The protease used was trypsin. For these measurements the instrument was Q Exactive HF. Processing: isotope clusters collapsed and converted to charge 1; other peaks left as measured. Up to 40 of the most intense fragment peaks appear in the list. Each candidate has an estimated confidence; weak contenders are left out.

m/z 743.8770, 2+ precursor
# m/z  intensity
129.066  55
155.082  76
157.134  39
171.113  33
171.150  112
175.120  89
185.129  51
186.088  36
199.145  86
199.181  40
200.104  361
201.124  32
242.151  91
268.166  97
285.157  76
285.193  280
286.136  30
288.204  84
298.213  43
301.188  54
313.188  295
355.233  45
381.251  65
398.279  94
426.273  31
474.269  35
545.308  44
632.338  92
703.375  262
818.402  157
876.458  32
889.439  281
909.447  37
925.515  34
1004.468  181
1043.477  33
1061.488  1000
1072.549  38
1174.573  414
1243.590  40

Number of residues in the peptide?
Its length is 16 residues.

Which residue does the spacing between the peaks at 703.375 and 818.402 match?
The difference is 115.027, which corresponds to aspartate (D), residue mass 115.027.

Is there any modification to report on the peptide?
None to report.

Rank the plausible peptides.
* AGALLGDADASAGELR	0.99

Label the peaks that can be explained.
1061.49 (y(11)), 1174.57 (y(12)), 200.10 (b(3)), 313.19 (b(4)), 889.44 (y(9)), 285.19 (a(4)), 703.38 (y(7)), 1004.47 (y(10)), 818.40 (y(8)), 398.28 (a(5)), 632.34 (y(6)), 242.15 (int GAL), 175.12 (y(1)), 288.20 (y(2)), 129.07 (b(2)), 185.13 (int AL), 355.23 (int GALL), 545.31 (y(5)), 298.21 (int ALL), 157.13 (int AL-CO), 474.27 (y(4)), 1043.48 (y(11)-H2O), 171.11 (int LG), 426.27 (b(5))